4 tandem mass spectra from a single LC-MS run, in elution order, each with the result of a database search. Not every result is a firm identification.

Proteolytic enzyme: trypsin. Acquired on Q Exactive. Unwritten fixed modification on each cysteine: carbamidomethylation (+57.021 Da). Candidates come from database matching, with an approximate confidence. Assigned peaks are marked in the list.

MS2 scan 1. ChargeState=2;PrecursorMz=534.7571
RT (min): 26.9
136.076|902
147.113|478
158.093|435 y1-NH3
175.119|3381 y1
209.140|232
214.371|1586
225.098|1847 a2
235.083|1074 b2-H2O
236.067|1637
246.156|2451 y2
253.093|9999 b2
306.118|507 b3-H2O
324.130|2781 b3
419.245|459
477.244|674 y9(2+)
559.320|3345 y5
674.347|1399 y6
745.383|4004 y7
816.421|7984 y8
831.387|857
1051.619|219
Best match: DHAADVAE[Methyl]AR (prob. 80%)
Observed mass: 1067.500 Da

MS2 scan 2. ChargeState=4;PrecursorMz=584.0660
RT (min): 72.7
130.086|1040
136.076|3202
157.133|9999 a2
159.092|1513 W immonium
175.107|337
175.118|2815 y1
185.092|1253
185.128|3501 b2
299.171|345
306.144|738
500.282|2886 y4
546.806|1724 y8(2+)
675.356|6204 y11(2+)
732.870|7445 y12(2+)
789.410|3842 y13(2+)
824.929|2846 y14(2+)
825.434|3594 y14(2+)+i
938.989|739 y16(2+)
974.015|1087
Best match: AIVTAN[Deamidated]LALDAADRHWIPVER with an M+1 precursor (prob. 85%)
PTMs: deamidation on N6 | Calculated mass: 2331.2335 Da | Matched intensity: 85% | Observed mass: 2332.235 Da (M+1 peak) | Order not shown by the fragments: A1-I2, V3-A5, N6-L7, A11-D13, R14-I17, P18-E20

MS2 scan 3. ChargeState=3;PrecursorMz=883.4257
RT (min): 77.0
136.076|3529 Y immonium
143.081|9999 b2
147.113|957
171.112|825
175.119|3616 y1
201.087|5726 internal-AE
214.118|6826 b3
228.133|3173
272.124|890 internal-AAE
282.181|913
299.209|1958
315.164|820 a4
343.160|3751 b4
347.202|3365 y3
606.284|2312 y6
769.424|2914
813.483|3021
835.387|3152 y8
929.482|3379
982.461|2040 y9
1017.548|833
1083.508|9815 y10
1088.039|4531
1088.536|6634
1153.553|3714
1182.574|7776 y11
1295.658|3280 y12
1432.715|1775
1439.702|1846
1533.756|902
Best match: AAAEMGEQLDATYLVTFTQSGDTAR with an M+2 precursor (prob. 90%)
PTMs: none | Calculated mass: 2645.2279 Da | Matched intensity: 64% | Observed mass: 2647.255 Da (M+2 peak) | Order not shown by the fragments: M5-Y13, T18-Q19, S20-D22, T23-A24

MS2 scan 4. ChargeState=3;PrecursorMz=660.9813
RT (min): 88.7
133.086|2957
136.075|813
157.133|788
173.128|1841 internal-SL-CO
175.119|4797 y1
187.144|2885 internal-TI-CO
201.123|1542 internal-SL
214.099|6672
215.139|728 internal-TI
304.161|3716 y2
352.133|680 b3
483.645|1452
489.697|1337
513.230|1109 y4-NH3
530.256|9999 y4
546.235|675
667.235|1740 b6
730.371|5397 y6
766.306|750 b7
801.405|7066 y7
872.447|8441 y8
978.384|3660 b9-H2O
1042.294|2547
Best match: M[Oxidation]GFAEDVETIAASLPEQ[Deamidated]R (prob. 98%)
PTMs: oxidation on M1 and deamidation on Q17 | Calculated mass: 1979.9146 Da | Matched intensity: 76% | Observed mass: 1979.922 Da | Order not shown by the fragments: M1-F3, A4-D6, E8-I10, S13-L14, P15-E16